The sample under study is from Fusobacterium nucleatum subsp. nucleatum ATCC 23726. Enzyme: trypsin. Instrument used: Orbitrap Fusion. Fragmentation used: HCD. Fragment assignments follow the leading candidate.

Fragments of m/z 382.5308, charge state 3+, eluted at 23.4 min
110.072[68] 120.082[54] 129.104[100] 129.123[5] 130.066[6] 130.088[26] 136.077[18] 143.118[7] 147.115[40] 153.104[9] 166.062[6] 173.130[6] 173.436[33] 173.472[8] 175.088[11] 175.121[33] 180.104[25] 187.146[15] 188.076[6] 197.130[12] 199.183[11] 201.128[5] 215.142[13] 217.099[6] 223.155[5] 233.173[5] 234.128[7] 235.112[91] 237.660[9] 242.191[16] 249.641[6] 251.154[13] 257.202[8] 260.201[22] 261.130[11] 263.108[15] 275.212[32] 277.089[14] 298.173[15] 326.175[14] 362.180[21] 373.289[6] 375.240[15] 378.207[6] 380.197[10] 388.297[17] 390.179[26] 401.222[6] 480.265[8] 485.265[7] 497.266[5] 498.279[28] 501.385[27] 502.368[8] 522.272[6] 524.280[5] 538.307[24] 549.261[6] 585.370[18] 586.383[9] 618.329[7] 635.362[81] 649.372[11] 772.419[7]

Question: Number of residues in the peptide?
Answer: 9 residues.

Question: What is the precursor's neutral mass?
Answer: 1144.571 Da, which is the difference m/z − 1.00728 multiplied by 3.

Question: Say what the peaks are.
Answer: 175.12: y1; 375.24: y3; 538.31: y4; 635.36: y5; 772.42: y6; 618.33: y5-17; 380.20: internal-ELH; 110.07: Imm-H; 136.08: Imm-Y

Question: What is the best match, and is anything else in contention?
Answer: MELHPYTVR (very high, 98%)